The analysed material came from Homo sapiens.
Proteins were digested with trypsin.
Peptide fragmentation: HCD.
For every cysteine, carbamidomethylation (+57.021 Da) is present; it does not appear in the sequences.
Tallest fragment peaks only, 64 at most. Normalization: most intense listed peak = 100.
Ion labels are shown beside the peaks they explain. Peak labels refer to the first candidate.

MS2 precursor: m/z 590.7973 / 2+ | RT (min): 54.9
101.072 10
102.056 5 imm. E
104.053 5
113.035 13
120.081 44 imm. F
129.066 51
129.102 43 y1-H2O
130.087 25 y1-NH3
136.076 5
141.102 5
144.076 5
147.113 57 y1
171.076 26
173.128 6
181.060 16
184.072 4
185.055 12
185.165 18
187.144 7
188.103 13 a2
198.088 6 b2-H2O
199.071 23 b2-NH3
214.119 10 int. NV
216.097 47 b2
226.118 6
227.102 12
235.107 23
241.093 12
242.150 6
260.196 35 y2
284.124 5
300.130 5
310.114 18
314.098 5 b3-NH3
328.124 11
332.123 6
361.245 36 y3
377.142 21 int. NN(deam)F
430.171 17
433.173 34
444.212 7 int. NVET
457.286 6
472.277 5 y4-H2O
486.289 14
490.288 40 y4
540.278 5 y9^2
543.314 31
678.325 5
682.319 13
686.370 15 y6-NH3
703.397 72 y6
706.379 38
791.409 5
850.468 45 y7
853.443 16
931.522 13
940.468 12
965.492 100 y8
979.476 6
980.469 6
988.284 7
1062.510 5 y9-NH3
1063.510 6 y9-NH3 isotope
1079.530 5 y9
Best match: TNN(deam)FNVETLK
Confidence: almost certain, 99%
Other candidates: -
Molecular formula: C51H81N13O19
Calculated mass: 1179.5772 Da
Explained intensity: 57%
Cleavages seen: 8 of 9
Observed mass: 1179.580 Da
Residues whose order the peaks leave open: N5-V6